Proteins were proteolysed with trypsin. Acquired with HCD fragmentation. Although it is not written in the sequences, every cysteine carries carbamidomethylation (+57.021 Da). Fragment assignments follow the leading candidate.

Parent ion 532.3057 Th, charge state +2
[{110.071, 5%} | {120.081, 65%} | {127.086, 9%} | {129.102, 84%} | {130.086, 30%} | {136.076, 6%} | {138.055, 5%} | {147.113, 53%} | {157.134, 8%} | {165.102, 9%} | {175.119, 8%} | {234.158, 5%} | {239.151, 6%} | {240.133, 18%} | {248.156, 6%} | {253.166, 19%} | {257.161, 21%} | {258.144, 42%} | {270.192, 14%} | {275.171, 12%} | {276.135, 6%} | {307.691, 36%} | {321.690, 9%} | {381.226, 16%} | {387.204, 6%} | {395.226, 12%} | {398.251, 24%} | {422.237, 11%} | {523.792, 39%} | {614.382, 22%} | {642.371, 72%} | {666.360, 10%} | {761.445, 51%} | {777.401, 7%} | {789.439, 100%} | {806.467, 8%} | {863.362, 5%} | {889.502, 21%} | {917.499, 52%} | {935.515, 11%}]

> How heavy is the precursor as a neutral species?
Multiplying (m/z − 1.00728) by 2 gives a neutral mass of 1062.597 Da.

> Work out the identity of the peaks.
120.081 = immonium F | 129.102 = y1-18 | 130.086 = y1-17 | 147.113 = y1 | 239.151 = b4-18(2+) | 248.156 = b4(2+) | 253.166 = b2-17 | 257.161 = y2-18 | 258.144 = y2-17 | 270.192 = b2 | 275.171 = y2 | 276.135 = int(FQ) | 321.690 = b5(2+) | 381.226 = b3-17 | 395.226 = b6(2+) | 398.251 = b3 | 422.237 = y3 | 523.792 = prec-17(2+) | 642.371 = b5 | 666.360 = y5 | 761.445 = a6 | 789.439 = b6 | 889.502 = a7 | 917.499 = b7

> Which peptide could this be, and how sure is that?
LRQPFFQK - high, 99%